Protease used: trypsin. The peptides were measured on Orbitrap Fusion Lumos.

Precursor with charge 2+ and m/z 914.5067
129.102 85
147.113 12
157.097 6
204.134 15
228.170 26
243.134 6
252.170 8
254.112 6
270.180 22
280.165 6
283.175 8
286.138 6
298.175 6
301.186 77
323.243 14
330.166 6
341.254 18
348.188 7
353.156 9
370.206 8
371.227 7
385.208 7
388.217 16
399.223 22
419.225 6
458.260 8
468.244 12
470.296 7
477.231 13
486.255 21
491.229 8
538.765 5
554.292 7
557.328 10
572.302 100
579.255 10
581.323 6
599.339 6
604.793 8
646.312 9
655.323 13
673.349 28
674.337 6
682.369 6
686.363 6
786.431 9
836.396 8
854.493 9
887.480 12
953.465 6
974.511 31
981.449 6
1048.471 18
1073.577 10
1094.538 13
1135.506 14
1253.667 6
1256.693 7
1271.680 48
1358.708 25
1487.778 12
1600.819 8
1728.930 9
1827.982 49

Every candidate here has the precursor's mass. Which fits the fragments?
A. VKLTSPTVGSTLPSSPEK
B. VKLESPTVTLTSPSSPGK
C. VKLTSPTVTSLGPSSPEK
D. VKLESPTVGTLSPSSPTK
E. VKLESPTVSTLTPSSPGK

E fits best. The matched b and y ions number 6 for A, 18 for B, 6 for C, 13 for D and 20 for E.

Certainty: 0.99
Fragment assignments:
y6 572.30
y1-H2O 129.10
y3 301.19
y13 1271.68
y10 974.51
y7 673.35
b2 228.17
y14 1358.71
int. LTPS 399.22
int. PTVST 486.26
b3 341.25
y4 388.22
y2 204.13
b3-H2O 323.24
y1 147.11
y9 887.48
b5 557.33
y11 1073.58
y17 1728.93
b8 854.49
y8 786.43
int. KLES 458.26
y4-H2O 370.21
y16 1600.82
y3-H2O 283.18
b4 470.30
b12 1256.69
int. SPTV 385.21
int. KLE 371.23
y6-H2O 554.29
int. LES 330.17
int. PTV-H2O 280.17
y13-H2O 1253.67
int. LE 243.13
int. SPT 286.14
int. PTV 298.18
int. PTVSTL 599.34